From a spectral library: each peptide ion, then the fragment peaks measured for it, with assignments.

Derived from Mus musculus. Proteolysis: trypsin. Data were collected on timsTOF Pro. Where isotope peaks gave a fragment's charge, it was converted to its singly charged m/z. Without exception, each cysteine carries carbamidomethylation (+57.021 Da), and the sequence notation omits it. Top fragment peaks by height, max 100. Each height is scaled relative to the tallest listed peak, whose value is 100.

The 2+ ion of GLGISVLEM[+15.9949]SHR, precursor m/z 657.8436
240.179 3
247.072 4
258.147 3
275.170 2
297.152 4
306.179 2
313.221 8 a4
315.167 3
315.201 3
323.175 3
332.192 3
341.219 5 b4
383.232 3
390.151 4
394.686 4 y6++
396.225 6
399.210 10 y3
400.255 6
450.212 4
455.219 3
455.743 4 y8-CH4SO++
456.237 5
481.326 3
482.299 3
487.740 8 y8++
499.321 8 a6
523.276 3
527.313 10 b6
544.282 3 y9++
546.244 6 y4
554.274 3
556.225 3
563.787 4 y10-H2O++
573.792 4
583.229 3
593.325 3
597.817 3
609.826 3
611.288 25 y5-CH4SO
618.331 3
648.839 5 parent-H2O++
649.305 5
671.828 2
673.261 5
675.288 22 y5
706.373 4
711.311 3
724.373 20 y6-CH4SO
736.357 3
749.411 3
754.356 4
761.362 2
771.361 2
788.371 67 y6
803.456 3
819.494 2
823.443 17 y7-CH4SO
846.425 4
872.420 2
887.437 30 y7
890.444 3
893.458 3
897.411 3
906.527 1
910.473 54 y8-CH4SO
927.534 2
956.464 2 y8-H2O
957.448 2 y8-NH3
959.446 2
970.460 2
974.470 100 y8
977.486 2
985.467 2
1006.605 1
1023.547 2
1046.540 1
1080.578 11 y10-CH4SO
1080.651 1
1091.587 1
1127.563 2 y10-NH3
1140.564 1 b11
1140.797 3
1144.580 5 y10
1193.142 1
1251.680 7
1257.656 7 y11
1281.682 4
1314.678 69 parent
Certainty: 99%